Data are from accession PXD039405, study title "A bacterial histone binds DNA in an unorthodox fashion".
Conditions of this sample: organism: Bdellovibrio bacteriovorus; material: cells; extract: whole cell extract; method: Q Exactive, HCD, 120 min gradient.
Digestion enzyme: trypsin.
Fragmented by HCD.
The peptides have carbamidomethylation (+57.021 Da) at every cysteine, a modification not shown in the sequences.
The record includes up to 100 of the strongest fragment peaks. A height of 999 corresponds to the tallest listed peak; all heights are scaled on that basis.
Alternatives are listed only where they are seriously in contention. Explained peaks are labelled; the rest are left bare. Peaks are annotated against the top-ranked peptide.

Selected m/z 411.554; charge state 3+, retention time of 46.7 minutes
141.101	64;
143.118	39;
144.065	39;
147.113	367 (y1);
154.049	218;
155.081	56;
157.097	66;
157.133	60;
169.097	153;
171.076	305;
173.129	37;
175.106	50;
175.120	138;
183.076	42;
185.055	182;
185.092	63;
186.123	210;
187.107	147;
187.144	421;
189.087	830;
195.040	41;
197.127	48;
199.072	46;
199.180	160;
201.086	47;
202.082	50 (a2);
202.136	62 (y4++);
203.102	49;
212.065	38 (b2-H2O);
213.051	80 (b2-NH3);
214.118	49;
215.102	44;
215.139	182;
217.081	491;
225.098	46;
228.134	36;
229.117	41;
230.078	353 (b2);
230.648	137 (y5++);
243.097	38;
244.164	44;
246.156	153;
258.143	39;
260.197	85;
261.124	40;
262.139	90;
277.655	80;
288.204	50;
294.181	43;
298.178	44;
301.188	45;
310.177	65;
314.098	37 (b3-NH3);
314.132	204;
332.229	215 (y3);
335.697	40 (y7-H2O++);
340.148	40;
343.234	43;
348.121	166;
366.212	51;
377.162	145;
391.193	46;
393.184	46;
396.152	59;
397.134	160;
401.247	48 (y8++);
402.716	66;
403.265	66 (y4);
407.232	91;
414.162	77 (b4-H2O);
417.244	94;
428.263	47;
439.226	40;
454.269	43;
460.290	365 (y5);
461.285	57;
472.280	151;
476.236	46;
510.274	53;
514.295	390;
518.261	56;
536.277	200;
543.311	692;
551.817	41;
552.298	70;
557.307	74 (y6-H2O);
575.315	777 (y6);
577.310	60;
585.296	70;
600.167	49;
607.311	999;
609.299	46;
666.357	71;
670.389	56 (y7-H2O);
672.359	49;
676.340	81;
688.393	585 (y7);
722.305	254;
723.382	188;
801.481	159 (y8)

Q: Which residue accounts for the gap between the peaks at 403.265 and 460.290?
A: Delta = 57.025; match: glycine (G) (residue mass 57.021).

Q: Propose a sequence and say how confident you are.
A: DNTTIIDGAGKK
Estimated confidence: very strong

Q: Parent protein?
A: Chaperonin GroEL (groEL, Q6MRI1, Bdellovibrio bacteriovorus), residues 327 to 338.